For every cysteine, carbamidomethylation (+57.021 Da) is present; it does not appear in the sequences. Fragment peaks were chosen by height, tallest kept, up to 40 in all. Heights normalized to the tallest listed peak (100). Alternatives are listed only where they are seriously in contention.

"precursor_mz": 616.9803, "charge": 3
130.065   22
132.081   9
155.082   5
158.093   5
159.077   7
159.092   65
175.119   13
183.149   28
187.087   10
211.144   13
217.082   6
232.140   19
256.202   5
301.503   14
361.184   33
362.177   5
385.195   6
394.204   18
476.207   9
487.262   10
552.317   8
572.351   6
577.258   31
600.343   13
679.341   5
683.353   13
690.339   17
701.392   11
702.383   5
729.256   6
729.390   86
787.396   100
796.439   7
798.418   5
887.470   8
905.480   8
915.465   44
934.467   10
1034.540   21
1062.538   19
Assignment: RTGATLEWFPLTDEGR
Probability correct: 99%
PTMs: none; Precursor mass error: +1.3 ppm; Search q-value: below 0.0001; Neutral mass: 1847.919 Da
Marked peaks: 787.40 is y7, 729.39 is b7, 159.09 is immonium W, 915.47 is b8, 361.18 is y3, 577.26 is y5, 183.15 is int PL-CO, 1034.54 is a9, 232.14 is y2, 1062.54 is b9, 394.20 is y7++, 690.34 is y6, 600.34 is b6, 211.14 is int PL, 175.12 is y1, 701.39 is a7, 487.26 is b5, 934.47 is y8, 476.21 is y4, 887.47 is a8, 159.08 is int TG, 217.08 is int TD, 385.20 is y7-H2O++, 572.35 is a6, 158.09 is b3++

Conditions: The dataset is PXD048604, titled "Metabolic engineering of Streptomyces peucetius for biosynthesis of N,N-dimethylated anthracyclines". The biological material was derived from Streptomyces peucetius subsp. caesius. Enzyme: trypsin. For these measurements the instrument was Q Exactive HF and fragmentation was done by HCD.